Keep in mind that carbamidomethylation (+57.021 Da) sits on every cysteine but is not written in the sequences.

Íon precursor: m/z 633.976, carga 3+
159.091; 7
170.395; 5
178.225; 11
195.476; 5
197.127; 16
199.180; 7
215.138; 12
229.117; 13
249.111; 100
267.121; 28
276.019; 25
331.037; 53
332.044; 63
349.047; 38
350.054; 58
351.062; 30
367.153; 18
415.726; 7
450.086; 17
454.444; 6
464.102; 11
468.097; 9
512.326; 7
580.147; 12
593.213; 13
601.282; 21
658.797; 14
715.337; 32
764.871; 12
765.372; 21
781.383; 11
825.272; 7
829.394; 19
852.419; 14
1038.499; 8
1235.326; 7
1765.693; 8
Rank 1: ELEVLDYWAKDDTFR
Chance of being right: 99%
Other contenders: none close
Modifications: none
Molecular formula: C87H126N20O28
Monoisotopic mass: 1898.9050 Da
Explained intensity: 23%
Bond coverage: 8 of 14
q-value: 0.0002
Source protein: Isoleucine--tRNA ligase (ileS, A0QX46)
Species: Mycolicibacterium smegmatis
Fragment assignments:
y11++ 715.337
y12++ 13C 765.372
y9++ 601.282
y13++ 829.394
y7 852.419
y10++ 658.797
a2 215.138
y12++ 764.871
y6 781.383
y8 1038.499
imm W 159.091

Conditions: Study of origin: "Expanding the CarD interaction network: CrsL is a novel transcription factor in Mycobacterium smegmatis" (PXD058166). Origin (species): Mycolicibacterium smegmatis. Sample details: material: cells; genotype: CarD-FLAG; treatment: anhydrotetracycline induction; dose: 1 ng/mL anhydrotetracycline; time: stationary phase (24 h); medium: Middlebrook 7H9 with 0.2% glycerol and 0.05% Tween 80; extract: anti-FLAG immunoprecipitation eluate. The digest was prepared with trypsin. Peptides were fragmented with HCD and the spectra were recorded on Orbitrap Fusion Lumos.